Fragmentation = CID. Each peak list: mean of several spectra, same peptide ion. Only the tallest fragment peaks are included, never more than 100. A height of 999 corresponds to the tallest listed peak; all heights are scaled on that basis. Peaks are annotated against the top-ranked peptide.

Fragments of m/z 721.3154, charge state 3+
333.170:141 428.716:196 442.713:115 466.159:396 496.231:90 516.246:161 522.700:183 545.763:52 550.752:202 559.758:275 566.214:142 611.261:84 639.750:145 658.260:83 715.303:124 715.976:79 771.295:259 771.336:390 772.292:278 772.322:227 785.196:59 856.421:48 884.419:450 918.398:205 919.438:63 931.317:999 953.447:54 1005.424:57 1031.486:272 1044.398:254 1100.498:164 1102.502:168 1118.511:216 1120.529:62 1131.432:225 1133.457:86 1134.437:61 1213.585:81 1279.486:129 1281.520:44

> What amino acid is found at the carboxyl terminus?
K (lysine).

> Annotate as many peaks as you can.
333.170 = y3 +EGK, 496.231 = y4 +Y, 611.261 = y5 +D, 771.295 = y6 +C(+57.02), 931.317 = y7 +C(+57.02), 466.159 = y7^2+, 1044.398 = y8 +I, 522.700 = y8^2+, 1131.432 = y9 +S, 566.214 = y9^2+, 639.750 = y10^2+ +F, 771.336 = b7, 884.419 = b8 +L, 442.713 = b8^2+, 1031.486 = b9 +F, 516.246 = b9^2+, 1118.511 = b10 +S, 559.758 = b10^2+, 1100.498 = b10-18, 550.752 = b10-18^2+, 1213.585 = b11-18, 856.421 = a8, 715.303 = precursor-18^3+

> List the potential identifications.
LYGHGNELFSIC(+57.02)C(+57.02)DYEGK
How sure: firm